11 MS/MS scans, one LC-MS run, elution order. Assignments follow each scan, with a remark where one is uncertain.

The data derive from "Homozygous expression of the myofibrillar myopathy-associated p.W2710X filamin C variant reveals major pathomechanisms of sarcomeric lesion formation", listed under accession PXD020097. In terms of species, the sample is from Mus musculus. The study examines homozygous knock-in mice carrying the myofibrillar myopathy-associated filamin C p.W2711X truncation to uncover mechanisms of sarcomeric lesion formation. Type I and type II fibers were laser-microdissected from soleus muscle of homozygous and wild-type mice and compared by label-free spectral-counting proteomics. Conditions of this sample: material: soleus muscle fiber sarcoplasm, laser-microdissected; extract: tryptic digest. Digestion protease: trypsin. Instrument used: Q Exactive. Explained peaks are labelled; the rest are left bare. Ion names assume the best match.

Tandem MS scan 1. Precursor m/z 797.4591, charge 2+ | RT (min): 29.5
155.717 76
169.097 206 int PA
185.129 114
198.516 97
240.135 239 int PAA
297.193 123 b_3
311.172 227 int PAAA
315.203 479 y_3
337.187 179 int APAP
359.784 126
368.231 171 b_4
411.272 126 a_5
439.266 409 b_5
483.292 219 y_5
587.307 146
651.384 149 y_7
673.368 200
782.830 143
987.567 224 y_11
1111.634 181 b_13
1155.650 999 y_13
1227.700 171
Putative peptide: KPAAAPAPAPAPAPAPAK (prob. 90%)

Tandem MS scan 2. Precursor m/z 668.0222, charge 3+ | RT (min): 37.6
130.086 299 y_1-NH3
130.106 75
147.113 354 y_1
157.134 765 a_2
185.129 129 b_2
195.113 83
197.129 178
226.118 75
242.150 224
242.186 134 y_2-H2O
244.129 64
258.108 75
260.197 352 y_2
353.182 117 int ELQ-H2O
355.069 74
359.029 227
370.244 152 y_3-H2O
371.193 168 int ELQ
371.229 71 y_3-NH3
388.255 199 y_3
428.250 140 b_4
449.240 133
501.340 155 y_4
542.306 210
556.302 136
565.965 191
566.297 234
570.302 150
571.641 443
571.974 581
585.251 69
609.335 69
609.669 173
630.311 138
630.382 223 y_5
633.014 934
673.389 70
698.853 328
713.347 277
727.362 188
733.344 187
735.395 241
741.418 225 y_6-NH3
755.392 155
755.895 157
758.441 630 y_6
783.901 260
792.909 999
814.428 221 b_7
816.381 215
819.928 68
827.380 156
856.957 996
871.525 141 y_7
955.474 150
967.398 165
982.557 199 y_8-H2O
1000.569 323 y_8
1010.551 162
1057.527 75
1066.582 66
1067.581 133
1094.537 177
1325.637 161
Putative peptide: ALKDEEKM[Carbamidomethyl]ELQEIQLK (prob. 50%); alternatively [Carbamidomethyl]-ALKDEEKMELQEIQLK (prob. 5%); alternatively ALKDEE[Carbamidomethyl]KMELQEIQLK (prob. 5%); alternatively ALKDE[Carbamidomethyl]EKMELQEIQLK (prob. 5%)

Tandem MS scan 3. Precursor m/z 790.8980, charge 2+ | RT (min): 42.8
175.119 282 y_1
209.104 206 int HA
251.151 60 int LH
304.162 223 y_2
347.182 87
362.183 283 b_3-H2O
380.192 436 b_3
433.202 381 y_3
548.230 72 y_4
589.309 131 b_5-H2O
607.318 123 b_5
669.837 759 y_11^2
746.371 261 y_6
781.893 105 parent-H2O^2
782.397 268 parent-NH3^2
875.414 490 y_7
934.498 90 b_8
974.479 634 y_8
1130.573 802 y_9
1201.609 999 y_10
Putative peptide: ELHAK[Formyl]VEVVDEER (prob. 90%)

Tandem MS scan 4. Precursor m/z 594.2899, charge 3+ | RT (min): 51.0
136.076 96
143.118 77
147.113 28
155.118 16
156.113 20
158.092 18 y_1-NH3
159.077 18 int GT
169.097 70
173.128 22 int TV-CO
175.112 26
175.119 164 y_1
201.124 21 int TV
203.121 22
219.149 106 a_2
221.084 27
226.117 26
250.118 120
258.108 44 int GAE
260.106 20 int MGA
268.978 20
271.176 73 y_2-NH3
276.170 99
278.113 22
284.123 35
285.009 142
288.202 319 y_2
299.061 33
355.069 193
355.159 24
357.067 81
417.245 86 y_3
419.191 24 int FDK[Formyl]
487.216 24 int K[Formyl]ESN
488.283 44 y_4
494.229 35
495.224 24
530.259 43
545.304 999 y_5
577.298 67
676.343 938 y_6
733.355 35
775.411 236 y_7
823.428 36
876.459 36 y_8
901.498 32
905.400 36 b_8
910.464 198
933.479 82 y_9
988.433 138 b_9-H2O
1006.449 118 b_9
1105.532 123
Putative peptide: VFDK[Formyl]ESNGTVMGAELR (prob. 50%); alternatively [Formyl]-VFDKESNGTVMGAELR (prob. 35%)

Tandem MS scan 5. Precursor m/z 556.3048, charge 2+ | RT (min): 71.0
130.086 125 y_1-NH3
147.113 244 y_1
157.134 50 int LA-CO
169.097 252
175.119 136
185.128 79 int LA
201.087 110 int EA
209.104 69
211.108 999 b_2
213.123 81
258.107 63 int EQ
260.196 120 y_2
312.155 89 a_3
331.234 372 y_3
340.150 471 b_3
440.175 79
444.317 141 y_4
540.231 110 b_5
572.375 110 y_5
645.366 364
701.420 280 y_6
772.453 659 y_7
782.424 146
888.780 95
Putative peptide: LD[Dehydrated]EAEQLALK (prob. 45%); alternatively LD[Dehydrated]EAEQIALK (prob. 45%)

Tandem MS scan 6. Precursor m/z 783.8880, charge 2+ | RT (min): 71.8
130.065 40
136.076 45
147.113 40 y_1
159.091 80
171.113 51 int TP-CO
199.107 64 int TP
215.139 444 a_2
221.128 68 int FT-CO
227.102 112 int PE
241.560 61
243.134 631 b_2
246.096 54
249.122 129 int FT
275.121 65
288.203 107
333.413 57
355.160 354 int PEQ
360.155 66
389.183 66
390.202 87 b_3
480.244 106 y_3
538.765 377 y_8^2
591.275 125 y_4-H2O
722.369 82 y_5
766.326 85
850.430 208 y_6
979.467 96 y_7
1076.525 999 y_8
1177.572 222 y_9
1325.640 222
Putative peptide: IEFTPEQIEE[Carbamidomethyl]FK (prob. 70%)

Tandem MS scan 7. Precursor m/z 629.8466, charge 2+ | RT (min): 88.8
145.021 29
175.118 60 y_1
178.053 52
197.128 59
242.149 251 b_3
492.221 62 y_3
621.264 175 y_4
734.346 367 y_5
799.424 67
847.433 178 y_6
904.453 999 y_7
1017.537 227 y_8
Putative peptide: AGLLGLLEE[Carbamidomethyl]MR (prob. 45%); alternatively AGLLGLLEEM[Carbamidomethyl]R (prob. 25%)

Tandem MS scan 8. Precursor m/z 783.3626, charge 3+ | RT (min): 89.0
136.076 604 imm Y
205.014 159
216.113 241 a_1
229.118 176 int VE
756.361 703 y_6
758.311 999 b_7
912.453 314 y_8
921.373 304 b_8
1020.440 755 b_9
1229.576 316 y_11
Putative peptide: [Carbamidomethyl]-WGEAGAEYVVESTGVFTTMEK (prob. 35%)

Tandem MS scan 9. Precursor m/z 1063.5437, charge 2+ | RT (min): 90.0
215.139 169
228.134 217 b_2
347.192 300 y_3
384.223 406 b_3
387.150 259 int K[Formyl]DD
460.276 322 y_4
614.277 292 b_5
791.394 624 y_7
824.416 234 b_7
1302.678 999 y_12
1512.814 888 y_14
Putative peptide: LNK[Formyl]DDPIGNINLAMEIAEK (prob. 35%)

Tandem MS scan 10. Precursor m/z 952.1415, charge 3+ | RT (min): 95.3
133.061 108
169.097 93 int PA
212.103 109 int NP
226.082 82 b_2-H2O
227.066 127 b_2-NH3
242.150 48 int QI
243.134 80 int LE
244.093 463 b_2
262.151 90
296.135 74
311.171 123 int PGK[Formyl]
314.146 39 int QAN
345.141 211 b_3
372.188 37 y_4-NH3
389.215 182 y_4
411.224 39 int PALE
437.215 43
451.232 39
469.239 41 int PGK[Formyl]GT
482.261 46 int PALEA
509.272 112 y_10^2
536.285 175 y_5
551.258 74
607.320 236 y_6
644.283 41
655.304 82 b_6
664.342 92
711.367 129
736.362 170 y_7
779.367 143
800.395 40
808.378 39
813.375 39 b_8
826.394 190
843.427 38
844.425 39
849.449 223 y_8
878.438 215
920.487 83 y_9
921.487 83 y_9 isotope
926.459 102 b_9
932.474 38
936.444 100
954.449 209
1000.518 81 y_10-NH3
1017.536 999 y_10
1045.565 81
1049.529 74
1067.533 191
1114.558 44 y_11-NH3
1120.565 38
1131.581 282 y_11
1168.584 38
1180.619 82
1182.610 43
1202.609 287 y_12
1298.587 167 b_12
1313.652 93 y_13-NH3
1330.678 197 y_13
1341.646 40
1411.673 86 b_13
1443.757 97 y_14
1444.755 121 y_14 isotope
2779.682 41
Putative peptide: DQTPGK[Formyl]GTLEDQIIQANPALEAFGNAK (prob. 90%)

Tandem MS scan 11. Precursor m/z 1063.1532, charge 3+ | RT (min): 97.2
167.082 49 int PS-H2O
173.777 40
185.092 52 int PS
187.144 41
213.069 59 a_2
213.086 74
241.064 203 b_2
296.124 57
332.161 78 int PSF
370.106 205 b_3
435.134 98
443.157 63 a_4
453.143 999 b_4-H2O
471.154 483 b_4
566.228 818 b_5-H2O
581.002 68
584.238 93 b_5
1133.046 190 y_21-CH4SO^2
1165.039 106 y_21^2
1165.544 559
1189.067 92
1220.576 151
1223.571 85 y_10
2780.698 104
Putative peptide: C[Pyro-carbamidomethyl]PETLFQPSFIGM[Oxidation]ESAGIHETTYNSIMK (prob. 25%); alternatively C[Pyro-carbamidomethyl]PETLFQP[Oxidation]SFIGMESAGIHETTYNSIMK (prob. 10%)